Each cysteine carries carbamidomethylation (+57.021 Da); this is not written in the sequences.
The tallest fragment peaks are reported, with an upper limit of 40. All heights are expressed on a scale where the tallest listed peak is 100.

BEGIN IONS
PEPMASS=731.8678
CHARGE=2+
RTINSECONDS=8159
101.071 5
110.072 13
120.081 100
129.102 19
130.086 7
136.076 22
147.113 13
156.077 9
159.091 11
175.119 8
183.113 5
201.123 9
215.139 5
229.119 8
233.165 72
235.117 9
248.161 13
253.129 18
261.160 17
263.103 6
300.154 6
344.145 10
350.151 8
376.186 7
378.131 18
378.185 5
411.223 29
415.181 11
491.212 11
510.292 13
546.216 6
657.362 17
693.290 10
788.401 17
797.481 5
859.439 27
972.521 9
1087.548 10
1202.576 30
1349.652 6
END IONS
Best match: LFDDLAMFVYTK
Est. probability: 99%
Chemical formula: C70H103N13O19S | Calculated monoisotopic mass: 1461.7214 Da | Error: -0.2 ppm | Explained intensity: 83% | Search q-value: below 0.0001 | From protein: Peroxisomal membrane protein 11C (Pex11g, Q6P6M5) | Location: 65-76 | Residues the ladder does not order: none
Ion assignments:
y1+ 147.113
y2+ 248.161
y3+ 411.223
y4+ 510.292
y5+ 657.362
y6+ 788.401
y7+ 859.439
y8+ 972.521
y9+ 1087.548
y10+ 1202.576
y11+ 1349.652
b2+ 261.160
b3+ 376.186
b4+ 491.212
y1-H2O+ 129.102
y1-NH3+ 130.086
a2+ 233.165
int(DL-CO) 201.123
int(DL) 229.119
int(FD) 263.103
int(DLA) 300.154
int(DDL) 344.145
int(AMF) 350.151
int(FDD) 378.131
int(MFV) 378.185
int(DDLA) 415.181
Imm-F 120.081
Imm-Y 136.076

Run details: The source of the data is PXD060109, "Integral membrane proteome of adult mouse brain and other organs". The sample was sourced from Mus musculus. Conditions of this sample: genotype: wild type; material: kidney; extract: integral membrane fraction (carbonate-extracted); time: adult. Digestion of the proteins employed trypsin.